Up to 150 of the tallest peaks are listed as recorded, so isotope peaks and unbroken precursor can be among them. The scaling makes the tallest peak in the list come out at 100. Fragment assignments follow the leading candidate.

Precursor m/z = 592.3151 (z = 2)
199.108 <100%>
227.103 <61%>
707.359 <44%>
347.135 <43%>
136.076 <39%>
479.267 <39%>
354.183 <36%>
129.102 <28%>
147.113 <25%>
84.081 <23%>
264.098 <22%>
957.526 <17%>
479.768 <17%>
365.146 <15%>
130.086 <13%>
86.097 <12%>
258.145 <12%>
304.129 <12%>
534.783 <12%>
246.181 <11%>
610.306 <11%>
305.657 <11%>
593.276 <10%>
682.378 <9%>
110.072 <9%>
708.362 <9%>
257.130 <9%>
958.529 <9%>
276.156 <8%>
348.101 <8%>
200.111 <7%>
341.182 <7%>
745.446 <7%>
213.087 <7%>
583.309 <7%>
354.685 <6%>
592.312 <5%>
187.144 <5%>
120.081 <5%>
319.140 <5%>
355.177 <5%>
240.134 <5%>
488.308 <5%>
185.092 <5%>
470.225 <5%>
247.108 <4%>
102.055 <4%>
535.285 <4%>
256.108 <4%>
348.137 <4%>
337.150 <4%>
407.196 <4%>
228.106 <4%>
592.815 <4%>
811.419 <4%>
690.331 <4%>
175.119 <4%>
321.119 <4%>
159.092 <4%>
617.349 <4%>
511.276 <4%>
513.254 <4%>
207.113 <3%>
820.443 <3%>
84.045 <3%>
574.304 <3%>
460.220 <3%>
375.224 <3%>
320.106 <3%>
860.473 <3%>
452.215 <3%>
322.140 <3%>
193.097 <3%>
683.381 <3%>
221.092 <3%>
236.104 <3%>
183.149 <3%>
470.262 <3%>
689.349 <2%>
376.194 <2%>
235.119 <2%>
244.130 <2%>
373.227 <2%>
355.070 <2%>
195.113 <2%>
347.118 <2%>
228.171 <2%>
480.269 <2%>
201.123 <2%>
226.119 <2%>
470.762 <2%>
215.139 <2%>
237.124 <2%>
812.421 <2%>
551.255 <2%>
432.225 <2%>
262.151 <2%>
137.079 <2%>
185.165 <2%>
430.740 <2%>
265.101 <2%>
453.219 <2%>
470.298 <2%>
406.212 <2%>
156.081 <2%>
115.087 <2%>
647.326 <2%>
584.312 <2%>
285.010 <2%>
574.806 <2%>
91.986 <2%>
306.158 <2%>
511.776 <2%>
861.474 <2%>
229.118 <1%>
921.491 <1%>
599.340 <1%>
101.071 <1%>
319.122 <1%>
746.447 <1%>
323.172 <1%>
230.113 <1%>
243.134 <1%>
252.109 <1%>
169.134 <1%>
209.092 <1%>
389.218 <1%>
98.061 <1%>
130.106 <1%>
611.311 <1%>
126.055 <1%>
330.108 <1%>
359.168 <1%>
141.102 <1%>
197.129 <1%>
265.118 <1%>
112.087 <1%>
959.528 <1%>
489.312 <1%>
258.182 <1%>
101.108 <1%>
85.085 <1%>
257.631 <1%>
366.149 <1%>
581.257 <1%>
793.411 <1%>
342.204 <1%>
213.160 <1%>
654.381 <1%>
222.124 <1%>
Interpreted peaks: 84.045 imm. E-H2O, 84.081 imm. K-NH3, 85.085 imm. K-NH3 M+1, 86.097 imm. L/I, 101.108 imm. K, 102.055 imm. E, 129.102 y1-H2O, 130.086 y1-NH3, 130.106 y1-H2O M+1, 147.113 y1, 199.108 a2, 200.111 a2 M+1, 209.092 b2-H2O, 227.103 b2, 228.106 b2 M+1, 258.145 y2-H2O, 276.156 y2, 341.182 PDK internal, 342.204 ELV internal, 373.227 y6^2, 375.224 y3, 430.740 y7^2, 470.225 EPDK internal, 470.262 y8-H2O^2, 470.298 y4-H2O, 470.762 y8-H2O^2 M+1, 479.267 y8^2, 479.768 y8^2 M+1, 480.269 y8^2 M+2, 488.308 y4, 489.312 y4 M+1, 534.783 y9-H2O^2, 535.285 y9-H2O^2 M+1, 583.309 prec-H2O^2, 592.312 prec^2, 592.815 prec^2 M+1, 599.340 y5-H2O, 617.349 y5, 682.378 PDKELV internal, 683.381 PDKELV internal M+1, 745.446 y6, 746.447 y6 M+1, 860.473 y7, 861.474 y7 M+1, 957.526 y8, 958.529 y8 M+1, 959.528 y8 M+2
Proposed peptide: PEPDKELVEK (99%)
Mods: none | Elemental formula: C52H86N12O19 | Theoretical neutral mass: 1182.6132 Da | Precursor error: +2.0 ppm | Matched intensity: 49% | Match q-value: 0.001 | Neutral mass: 1182.616 Da | Cleavage: one end was not made by the enzyme

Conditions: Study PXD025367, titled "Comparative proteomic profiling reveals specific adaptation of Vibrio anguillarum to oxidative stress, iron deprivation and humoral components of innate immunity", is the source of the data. Proteins were cut into peptides with trypsin. The mass spectrometer used was Q Exactive, with HCD as the fragmentation method.